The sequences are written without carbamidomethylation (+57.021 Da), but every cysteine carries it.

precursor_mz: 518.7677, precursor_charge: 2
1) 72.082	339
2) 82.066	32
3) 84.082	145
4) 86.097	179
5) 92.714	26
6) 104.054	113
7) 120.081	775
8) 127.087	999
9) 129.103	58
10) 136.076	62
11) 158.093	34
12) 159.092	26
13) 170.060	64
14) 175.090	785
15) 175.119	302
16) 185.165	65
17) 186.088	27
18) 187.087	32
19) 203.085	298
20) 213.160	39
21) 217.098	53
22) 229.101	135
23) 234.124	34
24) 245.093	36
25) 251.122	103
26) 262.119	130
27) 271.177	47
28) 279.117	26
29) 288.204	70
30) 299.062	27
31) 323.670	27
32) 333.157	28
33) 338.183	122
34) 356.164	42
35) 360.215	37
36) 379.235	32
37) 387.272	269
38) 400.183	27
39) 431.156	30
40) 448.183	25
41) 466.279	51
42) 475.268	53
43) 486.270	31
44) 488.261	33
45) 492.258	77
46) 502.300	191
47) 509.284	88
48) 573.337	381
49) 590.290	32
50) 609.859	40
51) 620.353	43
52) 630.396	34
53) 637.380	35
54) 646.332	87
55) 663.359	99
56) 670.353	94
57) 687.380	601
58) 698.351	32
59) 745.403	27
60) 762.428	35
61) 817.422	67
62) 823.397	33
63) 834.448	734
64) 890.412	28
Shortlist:
#1 AMFNADVIR | confident, 99%
Modifications: none | Molecular formula: C45H73N13O13S | Precursor error: +3.6 ppm | Bond coverage: 7 of 8 | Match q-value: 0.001 | Protein match: F420-dependent methylenetetrahydromethanopterin dehydrogenase (mtd, Q6M099) | Measured neutral mass: 1035.521 Da | Cleavage: one end was not made by the enzyme | Order not shown by the fragments: A1-M2
Fragment assignments: 72.082 imm. V, 86.097 imm. L/I, 104.054 imm. M, 120.081 imm. F, 158.093 y1-NH3, 175.090 a2, 175.119 y1, 185.165 int(VI-CO), 186.088 int(NA), 203.085 b2, 213.160 int(VI), 234.124 int(FN-CO), 251.122 int(MF-CO), 262.119 int(FN), 271.177 y2-NH3, 279.117 int(MF), 288.204 y2, 333.157 int(FNA), 387.272 y3, 400.183 int(NADV), 448.183 int(FNAD), 502.300 y4, 573.337 y5, 670.353 y6-NH3, 687.380 y6, 817.422 y7-NH3, 834.448 y7

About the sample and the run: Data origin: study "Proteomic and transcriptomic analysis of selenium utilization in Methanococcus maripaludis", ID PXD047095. The sample under study is from Methanococcus maripaludis. The study asks which genes and proteins of the methanogenic archaeon Methanococcus maripaludis respond to selenium supply. Five replicate cultures grown with selenite (culture 0) were serially passaged eight times in selenium-free medium (cultures 1 to 8), and the proteome and transcriptome of selenium-adequate and selenium-depleted cells were compared. Selenium sources and putative transporter mutants were further tested with a reporter strain. Sample conditions: strain: JJ (DSM 2067); genome: CP026606; material: cells; medium: McSe medium. The peptides result from digestion with trypsin. Fragmentation: HCD; instrument: Q Exactive.